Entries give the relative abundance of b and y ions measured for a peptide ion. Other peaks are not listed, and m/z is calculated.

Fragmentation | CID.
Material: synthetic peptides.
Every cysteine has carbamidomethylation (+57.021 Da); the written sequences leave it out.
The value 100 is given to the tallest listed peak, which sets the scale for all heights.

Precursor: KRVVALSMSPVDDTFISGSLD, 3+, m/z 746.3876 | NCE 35
- (242.174, 1) b4 2+
- (247.129, 4) y2
- (285.203, 1) b2
- (334.161, 5) y3
- (334.234, 5) b6 2+
- (377.750, 1) b7 2+
- (384.272, 1) b3
- (391.182, 3) y4
- (443.271, 6) b8 2+
- (478.214, 15) y5
- (483.340, 3) b4
- (486.787, 17) b9 2+
- (535.313, 1) b10 2+
- (554.377, 2) b5
- (584.847, 9) b11 2+
- (591.298, 5) y6
- (642.361, 8) b12 2+
- (667.461, 4) b6
- (699.874, 4) b13 2+
- (738.367, 3) y7
- (750.398, 1) b14 2+
- (754.493, 1) b7
- (823.932, 23) b15 2+
- (839.415, 2) y8
- (880.474, 91) b16 2+
- (885.534, 1) b8
- (923.990, 28) b17 2+
- (952.501, 20) b18 2+
- (954.441, 3) y9
- (972.566, 2) b9
- (996.017, 100) b19 2+
- (1052.559, 52) b20 2+
- (1069.468, 3) y10
- (1069.619, 3) b10
- (1168.537, 1) y11
- (1168.687, 1) b11
- (1265.590, 7) y12
- (1283.714, 1) b12
- (1352.622, 4) y13
- (1398.741, 1) b13
- (1483.662, 1) y14
- (1499.789, 1) b14
- (1570.694, 1) y15
- (1683.778, 1) y16
- (1754.815, 1) y17

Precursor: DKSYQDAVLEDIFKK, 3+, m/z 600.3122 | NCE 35
- (244.129, 4) b2
- (268.184, 1) y4 2+
- (275.208, 2) y2
- (311.645, 1) b5 2+
- (325.697, 2) y5 2+
- (331.161, 1) b3
- (369.159, 1) b6 2+
- (390.219, 3) y6 2+
- (404.677, 2) b7 2+
- (422.276, 5) y3
- (446.761, 15) y7 2+
- (454.211, 2) b8 2+
- (494.225, 2) b4
- (496.295, 6) y8 2+
- (510.753, 2) b9 2+
- (531.813, 5) y9 2+
- (535.360, 6) y4
- (575.275, 2) b10 2+
- (622.283, 2) b5
- (632.788, 2) b11 2+
- (650.387, 10) y5
- (653.356, 4) y11 2+
- (689.330, 1) b12 2+
- (737.310, 6) b6
- (762.864, 2) b13 2+
- (778.404, 100) y13 2+
- (779.430, 49) y6
- (808.347, 13) b7
- (826.912, 1) b14 2+
- (842.451, 1) y14 2+
- (892.514, 21) y7
- (907.416, 14) b8
- (991.582, 5) y8
- (1020.500, 2) b9
- (1062.619, 1) y9
- (1149.542, 1) b10
- (1177.646, 1) y10
- (1264.569, 2) b11
- (1305.705, 1) y11
- (1377.653, 1) b12
- (1524.722, 1) b13

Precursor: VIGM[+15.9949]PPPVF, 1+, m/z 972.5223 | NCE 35
- (362.207, 4) y3
- (417.217, 1) b4
- (459.260, 18) y4
- (514.269, 1) b5
- (556.313, 100) y5
- (611.322, 1) b6
- (703.348, 1) y6
- (708.375, 1) b7
- (760.370, 2) y7
- (807.443, 13) b8
- (873.454, 1) y8

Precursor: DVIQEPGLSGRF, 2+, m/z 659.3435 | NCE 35
- (215.103, 5) b2
- (322.187, 1) y2
- (328.187, 10) b3
- (367.203, 2) y7 2+
- (379.209, 8) y3
- (431.725, 1) y8 2+
- (456.245, 9) b4
- (466.241, 20) y4
- (495.754, 10) y9 2+
- (552.296, 42) y10 2+
- (576.804, 19) b11 2+
- (579.325, 2) y5
- (585.288, 55) b5
- (601.830, 1) y11 2+
- (636.346, 5) y6
- (682.341, 1) b6
- (733.399, 100) y7
- (739.362, 1) b7
- (852.446, 14) b8
- (862.442, 29) y8
- (939.478, 7) b9
- (990.500, 23) y9
- (996.500, 1) b10
- (1103.584, 3) y10
- (1152.601, 1) b11

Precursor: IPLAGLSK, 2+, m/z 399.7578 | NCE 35
- (147.113, 1) y1
- (211.144, 6) b2
- (234.145, 1) y2
- (294.689, 2) y6 2+
- (324.228, 1) b3
- (343.216, 100) y7 2+
- (347.229, 1) y3
- (395.265, 1) b4
- (404.250, 1) y4
- (452.287, 1) b5
- (475.287, 7) y5
- (565.371, 1) b6
- (588.372, 19) y6
- (652.403, 1) b7
- (685.424, 23) y7

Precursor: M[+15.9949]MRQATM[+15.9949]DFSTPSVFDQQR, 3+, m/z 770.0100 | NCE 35
- (279.083, 1) b2
- (282.125, 1) b4 2+
- (303.178, 1) y2
- (317.644, 1) b5 2+
- (347.169, 1) y5 2+
- (368.167, 1) b6 2+
- (396.704, 1) y6 2+
- (431.236, 8) y3
- (435.184, 3) b3
- (440.220, 1) y7 2+
- (441.685, 2) b7 2+
- (488.746, 44) y8 2+
- (499.199, 7) b8 2+
- (539.270, 16) y9 2+
- (546.263, 14) y4
- (572.733, 22) b9 2+
- (616.249, 15) b10 2+
- (634.280, 3) b5
- (666.773, 38) b11 2+
- (693.331, 43) y5
- (713.833, 4) y12 2+
- (715.299, 4) b12 2+
- (735.328, 9) b6
- (787.351, 3) y13 2+
- (792.400, 11) y6
- (808.349, 13) b14 2+
- (837.875, 2) y14 2+
- (873.394, 4) y15 2+
- (879.432, 14) y7
- (881.883, 7) b15 2+
- (882.363, 6) b7
- (937.423, 2) y16 2+
- (939.397, 6) b16 2+
- (976.485, 100) y8
- (997.390, 5) b8
- (1003.426, 4) b17 2+
- (1015.473, 6) y17 2+
- (1077.532, 13) y9
- (1080.994, 2) y18 2+
- (1144.458, 7) b9
- (1164.564, 12) y10
- (1231.490, 7) b10
- (1311.633, 1) y11
- (1332.538, 28) b11
- (1426.660, 1) y12
- (1573.695, 1) y13
- (1615.691, 1) b14

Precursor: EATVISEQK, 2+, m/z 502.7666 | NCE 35
- (147.113, 1) y1
- (201.087, 3) b2
- (246.127, 1) y4 2+
- (275.171, 3) y2
- (302.135, 2) b3
- (352.203, 1) y6 2+
- (401.203, 4) b4
- (402.727, 6) y7 2+
- (404.214, 7) y3
- (438.245, 1) y8 2+
- (491.246, 100) y4
- (514.287, 2) b5
- (601.319, 1) b6
- (604.330, 74) y5
- (703.398, 9) y6
- (730.362, 1) b7
- (804.446, 10) y7
- (858.420, 1) b8
- (875.483, 1) y8

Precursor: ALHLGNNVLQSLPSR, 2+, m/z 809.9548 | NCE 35
- (262.151, 1) y2
- (322.187, 25) b3
- (359.204, 38) y3
- (410.227, 1) b8 2+
- (435.271, 14) b4
- (450.269, 1) y8 2+
- (472.288, 11) y4
- (492.293, 6) b5
- (507.291, 1) y9 2+
- (559.320, 25) y5
- (564.312, 1) y10 2+
- (574.315, 1) b11 2+
- (606.336, 7) b6
- (649.365, 3) y12 2+
- (679.383, 3) b13 2+
- (687.378, 19) y6
- (717.894, 100) y13 2+
- (720.379, 9) b7
- (722.899, 4) b14 2+
- (774.436, 9) y14 2+
- (800.462, 77) y7
- (819.447, 13) b8
- (899.531, 12) y8
- (932.531, 13) b9
- (1013.574, 8) y9
- (1060.590, 21) b10
- (1127.617, 16) y10
- (1147.622, 7) b11
- (1184.638, 82) y11
- (1260.706, 35) b12
- (1297.722, 33) y12
- (1357.759, 2) b13
- (1434.781, 1) y13
- (1444.791, 2) b14

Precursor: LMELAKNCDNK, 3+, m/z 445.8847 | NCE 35
- (147.113, 1) y1
- (245.132, 12) b2
- (261.156, 5) y2
- (343.699, 1) b6 2+
- (374.174, 5) b3
- (376.183, 1) y3
- (389.679, 1) y6 2+
- (400.720, 1) b7 2+
- (425.198, 6) y7 2+
- (481.740, 10) y8 2+
- (487.258, 1) b4
- (536.213, 1) y4
- (538.249, 8) b9 2+
- (546.261, 100) y9 2+
- (558.296, 1) b5
- (595.271, 2) b10 2+
- (611.781, 11) y10 2+
- (650.256, 1) y5
- (686.391, 1) b6
- (778.351, 1) y6
- (800.433, 1) b7
- (960.464, 1) b8
- (962.472, 1) y8

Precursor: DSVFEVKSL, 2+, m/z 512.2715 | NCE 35
- (203.066, 6) b2
- (219.134, 27) y2
- (288.174, 1) y5 2+
- (302.135, 13) b3
- (347.229, 31) y3
- (361.708, 5) y6 2+
- (403.208, 5) b7 2+
- (411.242, 14) y7 2+
- (446.297, 58) y4
- (446.724, 58) b8 2+
- (449.203, 15) b4
- (454.758, 9) y8 2+
- (575.340, 38) y5
- (578.246, 15) b5
- (677.314, 42) b6
- (722.408, 100) y6
- (805.409, 30) b7
- (821.477, 15) y7
- (892.441, 26) b8
- (908.509, 1) y8